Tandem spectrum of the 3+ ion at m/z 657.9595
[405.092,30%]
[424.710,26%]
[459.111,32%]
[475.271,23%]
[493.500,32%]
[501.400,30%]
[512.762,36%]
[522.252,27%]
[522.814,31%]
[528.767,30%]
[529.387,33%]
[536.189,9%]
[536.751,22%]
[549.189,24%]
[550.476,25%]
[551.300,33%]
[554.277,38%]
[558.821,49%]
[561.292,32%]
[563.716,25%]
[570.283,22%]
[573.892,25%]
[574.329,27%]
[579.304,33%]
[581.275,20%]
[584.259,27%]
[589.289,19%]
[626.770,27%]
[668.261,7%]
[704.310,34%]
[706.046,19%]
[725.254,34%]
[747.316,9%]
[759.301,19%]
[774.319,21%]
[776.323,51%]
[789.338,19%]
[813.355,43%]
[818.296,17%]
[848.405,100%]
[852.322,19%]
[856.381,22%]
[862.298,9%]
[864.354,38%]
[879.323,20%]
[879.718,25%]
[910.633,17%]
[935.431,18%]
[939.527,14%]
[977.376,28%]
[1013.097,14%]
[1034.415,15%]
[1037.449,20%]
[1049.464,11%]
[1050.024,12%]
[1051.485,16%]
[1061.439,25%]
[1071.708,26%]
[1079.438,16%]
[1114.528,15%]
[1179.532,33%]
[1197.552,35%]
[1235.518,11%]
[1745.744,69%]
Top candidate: NITADNM(ox)FNSPDGIGFDK (confidence 60%)
Fragment assignments: 424.710 -> y8 2+; 561.292 -> y5-H2O; 579.304 -> y5; 759.301 -> b7-NH3; 776.323 -> b7; 813.355 -> y15-H2O 2+; 848.405 -> y8; 864.354 -> y16-NH3 2+; 935.431 -> y9; 1037.449 -> b9; 1049.464 -> y10; 1179.532 -> y11-NH3

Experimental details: Protease: trypsin. Mass spectrometer used: timsTOF Pro.